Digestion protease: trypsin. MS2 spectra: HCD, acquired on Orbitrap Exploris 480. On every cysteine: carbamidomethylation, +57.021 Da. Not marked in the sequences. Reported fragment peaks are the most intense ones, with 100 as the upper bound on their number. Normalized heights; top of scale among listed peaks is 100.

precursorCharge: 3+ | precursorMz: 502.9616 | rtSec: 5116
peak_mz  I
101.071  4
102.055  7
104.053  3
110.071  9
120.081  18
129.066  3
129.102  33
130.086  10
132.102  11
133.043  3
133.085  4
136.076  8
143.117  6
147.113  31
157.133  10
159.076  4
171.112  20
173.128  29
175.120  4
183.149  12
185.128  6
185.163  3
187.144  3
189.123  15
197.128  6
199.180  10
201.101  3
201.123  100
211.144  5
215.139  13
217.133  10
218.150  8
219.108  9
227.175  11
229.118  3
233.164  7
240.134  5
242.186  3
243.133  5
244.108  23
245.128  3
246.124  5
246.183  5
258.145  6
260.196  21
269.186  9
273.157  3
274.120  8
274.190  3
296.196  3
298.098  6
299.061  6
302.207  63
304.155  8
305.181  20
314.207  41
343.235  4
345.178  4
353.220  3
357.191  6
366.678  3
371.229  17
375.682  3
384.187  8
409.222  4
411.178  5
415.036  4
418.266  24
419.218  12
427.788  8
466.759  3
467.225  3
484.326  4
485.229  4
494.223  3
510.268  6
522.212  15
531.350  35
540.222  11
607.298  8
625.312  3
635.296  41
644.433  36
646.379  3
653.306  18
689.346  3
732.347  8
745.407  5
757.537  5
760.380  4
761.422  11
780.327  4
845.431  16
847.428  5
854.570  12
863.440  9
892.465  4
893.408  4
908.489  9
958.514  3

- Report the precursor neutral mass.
  With 1.00728 as the proton mass, (m/z − 1.00728) × 3 = 1505.863 Da.

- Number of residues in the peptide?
  Length: 13 residues.

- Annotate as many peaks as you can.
  a1 at 102.055, immonium H at 110.071, y1-18 at 129.102, y1-17 at 130.086, immonium C(cam) at 133.043, y1 at 147.113, internal SA at 159.076, internal IP-28 at 183.149, internal II-28 at 199.180, y2-17 at 201.123, internal IP at 211.144, a2 at 215.139, y2 at 218.150, internal II at 227.175, b2 at 243.133, internal IC-28 at 246.124, internal IC at 274.120, internal CH at 298.098, y3 at 305.181, y6-17^2 at 314.207, b6-18^2 at 366.678, b6^2 at 375.682, internal ICH at 411.178, y4 at 418.266, y8^2 at 427.788, y9^2 at 484.326, b4-18 at 522.212, y5 at 531.350, b4 at 540.222, a5 at 625.312, b5-18 at 635.296, y6 at 644.433, b5 at 653.306, b6-18 at 732.347, b7-18 at 845.431, y8 at 854.570, b7 at 863.440, b8-18 at 958.514

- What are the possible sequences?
  * EICHIPIILLSAK - 0.99

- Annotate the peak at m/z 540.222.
  The ion b4 gives the peak at m/z 540.222; it corresponds to the first 4 residues (EICH), charge 1+.